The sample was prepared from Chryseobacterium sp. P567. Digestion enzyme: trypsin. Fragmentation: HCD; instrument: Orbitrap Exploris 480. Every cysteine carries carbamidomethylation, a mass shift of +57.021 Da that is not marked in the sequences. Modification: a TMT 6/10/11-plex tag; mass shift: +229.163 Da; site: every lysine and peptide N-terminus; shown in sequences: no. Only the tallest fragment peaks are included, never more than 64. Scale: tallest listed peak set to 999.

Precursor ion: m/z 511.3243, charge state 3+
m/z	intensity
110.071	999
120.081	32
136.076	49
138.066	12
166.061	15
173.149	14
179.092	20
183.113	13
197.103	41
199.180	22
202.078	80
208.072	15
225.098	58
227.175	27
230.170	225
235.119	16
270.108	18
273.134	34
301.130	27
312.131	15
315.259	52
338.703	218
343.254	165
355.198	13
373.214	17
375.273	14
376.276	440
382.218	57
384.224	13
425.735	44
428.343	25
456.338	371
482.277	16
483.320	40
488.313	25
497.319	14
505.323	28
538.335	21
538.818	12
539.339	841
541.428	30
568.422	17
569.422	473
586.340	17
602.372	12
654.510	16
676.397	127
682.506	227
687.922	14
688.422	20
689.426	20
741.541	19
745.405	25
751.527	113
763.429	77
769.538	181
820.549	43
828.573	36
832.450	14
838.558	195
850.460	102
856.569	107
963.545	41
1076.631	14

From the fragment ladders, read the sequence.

Precursor at m/z 511.3243 and 3+, hence neutral mass 1530.951 Da.

Reading from the C-terminal end, the y series starts at water plus a proton (19.018):
y1 376.276: +357.258 = K(+229.16)
y2 539.339: +163.063 = Y
y3 676.397: +137.058 = H
y4 763.429: +87.032 = S
y5 850.460: +87.031 = S
y6 963.545: +113.085 = L/I
y7 1076.631: +113.086 = L/I
MH+ exceeds the last y ion by 455.33, corresponding to perhaps L/I + L/I, after taking off the terminal +229.16

b series from the N-terminal end, starting value H+ (1.007):
b1 343.254: +342.247 = L/I with the terminal +229.16
b2 456.338: +113.084 = L/I
b3 569.422: +113.084 = L/I
b4 682.506: +113.084 = L/I
b5 769.538: +87.032 = S
b6 856.569: +87.031 = S
Step from the final b ion to the whole peptide (MH+ - H2O): 657.38 = a stretch of undetermined residues

The matching sequence is IIILSSHYK, which has a calculated mass of 1530.954 Da. The steps do not tell L from I, so the letters chosen there are not shown by the ladders.

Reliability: 0.99
Annotation: {"110.071": "imm. H", "136.076": "imm. Y", "197.103": "SH-CO internal", "199.180": "II-CO internal", "225.098": "SH internal", "227.175": "II internal", "230.170": "whole tag", "273.134": "HY-CO internal", "301.130": "HY internal", "312.131": "SSH internal", "315.259": "a1", "338.703": "y3(2+)", "343.254": "b1", "373.214": "y4-H2O(2+)", "376.276": "y1", "382.218": "y4(2+)", "425.735": "y5(2+)", "428.343": "a2", "456.338": "b2", "482.277": "y6(2+)", "488.313": "b7-H2O(2+)", "497.319": "b7(2+)", "505.323": "p-H2O(3+)", "538.818": "y7(2+)", "539.339": "y2", "541.428": "a3", "569.422": "b3", "654.510": "a4", "676.397": "y3", "682.506": "b4", "741.541": "a5", "751.527": "b5-H2O", "763.429": "y4", "769.538": "b5", "828.573": "a6", "832.450": "y5-H2O", "838.558": "b6-H2O", "850.460": "y5", "856.569": "b6", "963.545": "y6", "1076.631": "y7"}